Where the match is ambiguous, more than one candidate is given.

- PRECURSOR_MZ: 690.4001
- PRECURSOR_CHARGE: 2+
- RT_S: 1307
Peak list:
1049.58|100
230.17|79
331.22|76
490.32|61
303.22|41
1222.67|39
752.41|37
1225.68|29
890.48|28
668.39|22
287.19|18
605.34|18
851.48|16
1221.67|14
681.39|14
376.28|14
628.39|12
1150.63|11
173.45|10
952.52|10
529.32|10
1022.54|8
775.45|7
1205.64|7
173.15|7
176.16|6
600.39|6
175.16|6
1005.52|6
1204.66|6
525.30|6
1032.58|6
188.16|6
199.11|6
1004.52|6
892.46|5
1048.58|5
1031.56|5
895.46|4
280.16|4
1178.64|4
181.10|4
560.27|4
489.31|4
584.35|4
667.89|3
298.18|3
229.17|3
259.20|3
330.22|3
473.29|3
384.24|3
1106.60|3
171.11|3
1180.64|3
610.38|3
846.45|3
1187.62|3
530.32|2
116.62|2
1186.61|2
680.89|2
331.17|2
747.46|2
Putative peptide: [TMT6plex]-TPTVFDNK[TMT6plex]
Match confidence: 99%
Theoretical neutral mass: 1378.7862 Da
Matched intensity: 69%
Bond coverage: 7 of 7
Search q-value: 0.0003
Labelled peaks:
376.28  y1
490.32  y2
605.34  y3
752.41  y4
851.48  y5
952.52  y6
1049.58  y7
525.30  y7++
331.22  b1
529.32  b3
628.39  b4
775.45  b5
890.48  b6
1004.52  b7
473.29  y2-NH3
1031.56  y7-H2O
610.38  b4-H2O
303.22  a1
600.39  a4
747.46  a5
681.39  p-H2O++
171.11  PT-CO internal
181.10  PT-H2O internal
199.11  PT internal
280.16  PTV-H2O internal
298.18  PTV internal
560.27  PTVFD internal
230.17  tag ion
1005.52  b7 M+1

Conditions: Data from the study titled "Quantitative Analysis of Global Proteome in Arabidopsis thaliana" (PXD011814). The biological source of the sample is Arabidopsis thaliana. Experimental condition: material: seedling. Digestion: trypsin. Mass spectrometer: Q Exactive. Fragmentation method: HCD.